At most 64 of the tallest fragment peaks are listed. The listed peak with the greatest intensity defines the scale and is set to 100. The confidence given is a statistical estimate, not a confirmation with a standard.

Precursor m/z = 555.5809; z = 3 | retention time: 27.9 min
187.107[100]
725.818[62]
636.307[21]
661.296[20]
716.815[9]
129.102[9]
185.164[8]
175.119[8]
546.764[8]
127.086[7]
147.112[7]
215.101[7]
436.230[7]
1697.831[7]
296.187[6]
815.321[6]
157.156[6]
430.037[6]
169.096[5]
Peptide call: DVENDRQGDAEFNR
How sure: 0.90
Next best: n/a
Mods: none | Calculated mass: 1663.7186 Da | Precursor error: +1.3 ppm | Bonds covered: 6 of 13 | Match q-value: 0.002 | Cleavage: one end was not made by the enzyme
Peak identities:
y1 175.119
a2 187.107
b2 215.101
y3 436.230
y9++ 546.764
y5 636.307
y11++ 661.296
y12-H2O++ 716.815
y12++ 725.818

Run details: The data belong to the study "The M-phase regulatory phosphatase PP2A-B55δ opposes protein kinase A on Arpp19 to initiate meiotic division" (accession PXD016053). The material is from Xenopus laevis. The peptides come from proteins digested with trypsin. Spectra from Q Exactive Plus.